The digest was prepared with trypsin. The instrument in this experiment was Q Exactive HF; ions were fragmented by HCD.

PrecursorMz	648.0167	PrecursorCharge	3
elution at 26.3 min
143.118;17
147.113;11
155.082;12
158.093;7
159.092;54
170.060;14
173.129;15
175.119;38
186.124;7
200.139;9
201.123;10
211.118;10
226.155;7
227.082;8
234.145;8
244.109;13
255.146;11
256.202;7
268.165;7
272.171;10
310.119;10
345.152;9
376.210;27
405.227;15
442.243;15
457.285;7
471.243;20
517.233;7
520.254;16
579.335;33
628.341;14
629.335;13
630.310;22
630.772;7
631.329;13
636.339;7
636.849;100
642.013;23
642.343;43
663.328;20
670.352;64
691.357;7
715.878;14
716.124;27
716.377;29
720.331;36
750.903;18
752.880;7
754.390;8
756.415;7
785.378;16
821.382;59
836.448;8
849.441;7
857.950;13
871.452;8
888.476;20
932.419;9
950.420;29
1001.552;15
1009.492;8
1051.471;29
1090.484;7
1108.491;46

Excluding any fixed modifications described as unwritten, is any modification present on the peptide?
The answer is no.

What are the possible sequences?
ARVDLDDRLPKPYMPR
Confidence: 99%
Competing matches: n/a

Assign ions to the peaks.
175.12 y1 +R; 272.17 y2 +P; 663.33 y5 +PYM; 888.48 y7 +PK; 1001.55 y8 +L; 579.34 y9(2+) +R; 636.85 y10(2+) +D; 750.90 y12(2+) +LD; 857.95 y14(2+) +VD; 442.24 b4; 670.35 b6 +LD; 785.38 b7 +D; 471.24 b8(2+) +R; 158.09 y1-NH3; 255.15 y2-NH3; 871.45 y7-NH3; 849.44 y14-NH3(2+); 211.12 b2-NH3; 642.01 p-H2O(3+); 642.34 p-NH3(3+); 226.16 int. PK

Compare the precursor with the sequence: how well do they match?
Theoretical m/z 648.0158; mass error +1.5 ppm.

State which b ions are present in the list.
b4, b6, b7 and b8.

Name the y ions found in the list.
y1, y2, y5, y7, y8, y9, y10, y12 and y14.

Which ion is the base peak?
The peak at m/z 636.849 is the ion y10(2+), which here means the last 10 residues (DRLPKPYMPR), charge 2+.